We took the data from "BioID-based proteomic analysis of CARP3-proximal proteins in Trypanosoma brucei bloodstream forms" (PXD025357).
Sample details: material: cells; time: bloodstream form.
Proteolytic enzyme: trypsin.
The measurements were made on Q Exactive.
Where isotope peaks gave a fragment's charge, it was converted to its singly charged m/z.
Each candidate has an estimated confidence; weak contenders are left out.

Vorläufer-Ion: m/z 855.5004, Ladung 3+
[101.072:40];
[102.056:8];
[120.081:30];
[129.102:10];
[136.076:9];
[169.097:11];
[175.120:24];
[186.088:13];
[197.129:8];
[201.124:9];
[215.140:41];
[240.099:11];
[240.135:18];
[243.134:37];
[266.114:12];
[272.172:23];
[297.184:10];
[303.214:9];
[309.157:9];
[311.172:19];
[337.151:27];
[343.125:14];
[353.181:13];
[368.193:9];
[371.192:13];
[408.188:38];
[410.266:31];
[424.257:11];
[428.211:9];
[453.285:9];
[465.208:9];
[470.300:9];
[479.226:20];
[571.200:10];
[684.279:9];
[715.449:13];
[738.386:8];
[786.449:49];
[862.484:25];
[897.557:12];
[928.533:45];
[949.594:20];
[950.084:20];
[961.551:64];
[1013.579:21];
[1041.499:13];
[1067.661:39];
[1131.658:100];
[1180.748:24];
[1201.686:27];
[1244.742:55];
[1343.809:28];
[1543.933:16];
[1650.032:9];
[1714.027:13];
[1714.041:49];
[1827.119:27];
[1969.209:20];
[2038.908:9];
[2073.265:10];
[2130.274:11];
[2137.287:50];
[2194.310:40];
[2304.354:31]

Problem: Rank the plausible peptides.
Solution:
#1 LEQGPAAAIGLSLVIGIVM(+15.99)AEVLRK, probability 0.99

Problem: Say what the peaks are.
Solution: 1131.658 y10, 961.551 y8, 1244.742 y11, 2137.287 y21, 215.140 a2, 101.072 imm Q, 2194.310 y22, 1067.661 y10-CH4SO, 243.134 b2, 2304.354 y23-H2O, 1343.809 y12, 1827.119 y17, 862.484 y7, 1180.748 y11-CH4SO, 949.594 y18(2+), 1969.209 y19, 311.172 int PAAA, 240.135 int PAA, 1543.933 y14, 353.181 b3-H2O, 371.192 b3, 1714.027 y16, 186.088 int QG, 715.449 y6, 897.557 y8-CH4SO, 169.097 int PA, 424.257 int PAAAI, 129.102 y1-H2O, 1650.032 y16-CH4SO, 428.211 b4, 201.124 int LS, 303.214 y2, 102.056 imm E, 738.386 b8

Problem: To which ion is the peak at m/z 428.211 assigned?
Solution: It is b4 at m/z 428.211: the first 4 residues (LEQG), charge 1+.

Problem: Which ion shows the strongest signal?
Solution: m/z 1131.658 is assigned as y10, that is, the last 10 residues (GIVMAEVLRK), charge 1+.